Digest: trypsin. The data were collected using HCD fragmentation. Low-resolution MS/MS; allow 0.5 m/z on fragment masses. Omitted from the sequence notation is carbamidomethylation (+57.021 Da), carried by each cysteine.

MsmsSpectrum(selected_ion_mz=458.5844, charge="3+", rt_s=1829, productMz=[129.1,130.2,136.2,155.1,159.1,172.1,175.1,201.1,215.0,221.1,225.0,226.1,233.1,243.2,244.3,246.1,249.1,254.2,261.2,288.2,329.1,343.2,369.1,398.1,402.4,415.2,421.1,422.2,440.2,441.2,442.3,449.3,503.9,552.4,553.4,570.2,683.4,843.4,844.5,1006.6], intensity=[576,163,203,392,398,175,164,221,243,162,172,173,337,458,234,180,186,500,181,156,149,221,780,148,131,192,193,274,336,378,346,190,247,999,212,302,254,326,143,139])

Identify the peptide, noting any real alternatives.
GGGVPYCLKVAPR
Match confidence: 0.99

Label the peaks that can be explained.
  175.1 y1
  343.2 y3
  442.3 y4
  570.2 y5
  683.4 y6
  843.4 y7
  422.2 y7(2+)
  1006.6 y8
  503.9 y8(2+)
  552.4 y9(2+)
  172.1 b3
  254.2 y2-H2O
  243.2 a4
  844.5 y7+i

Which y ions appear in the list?
y1, y3, y4, y5, y6, y7, y8 and y9.

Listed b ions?
b3.